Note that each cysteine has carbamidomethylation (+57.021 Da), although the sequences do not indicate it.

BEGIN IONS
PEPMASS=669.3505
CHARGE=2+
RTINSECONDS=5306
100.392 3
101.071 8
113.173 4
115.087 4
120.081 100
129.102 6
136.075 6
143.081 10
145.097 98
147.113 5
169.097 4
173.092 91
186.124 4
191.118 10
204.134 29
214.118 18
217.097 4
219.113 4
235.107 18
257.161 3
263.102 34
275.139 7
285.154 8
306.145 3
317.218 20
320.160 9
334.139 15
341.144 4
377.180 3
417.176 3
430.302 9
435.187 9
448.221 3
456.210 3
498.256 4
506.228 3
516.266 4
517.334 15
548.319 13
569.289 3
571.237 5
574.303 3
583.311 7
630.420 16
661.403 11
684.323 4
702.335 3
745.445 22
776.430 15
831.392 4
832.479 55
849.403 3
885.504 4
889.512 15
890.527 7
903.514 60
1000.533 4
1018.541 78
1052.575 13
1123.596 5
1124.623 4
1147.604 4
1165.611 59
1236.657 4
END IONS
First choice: TAFDASDLSLLGK, probability 0.90; alternatively TAFDASDISLLGK, probability 0.10
Molecular formula: C59H96N14O21; Calculated mass: 1336.6874 Da; Precursor error: -0.7 ppm; Matched intensity: 79%; Backbone bonds with an ion: 12 of 12; Order taken from the database: none
Assigned peaks (best match):
147.113  y1
204.134  y2
317.218  y3
430.302  y4
517.334  y5
630.420  y6
745.445  y7
832.479  y8
903.514  y9
1018.541  y10
1165.611  y11
583.311  y11^2
1236.657  y12
173.092  b2
320.160  b3
435.187  b4
506.228  b5
129.102  y1-H2O
186.124  y2-H2O
885.504  y9-H2O
1000.533  y10-H2O
1147.604  y11-H2O
574.303  y11-H2O^2
417.176  b4-H2O
145.097  a2
191.118  int. AF-CO
219.113  int. AF
235.107  int. FD-CO
263.102  int. FD
334.139  int. AFD
120.081  F immonium

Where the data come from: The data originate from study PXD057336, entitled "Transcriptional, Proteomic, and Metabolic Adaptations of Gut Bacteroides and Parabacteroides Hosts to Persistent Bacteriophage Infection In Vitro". Protease: trypsin. MS2 spectra: HCD, acquired on Orbitrap Exploris 480.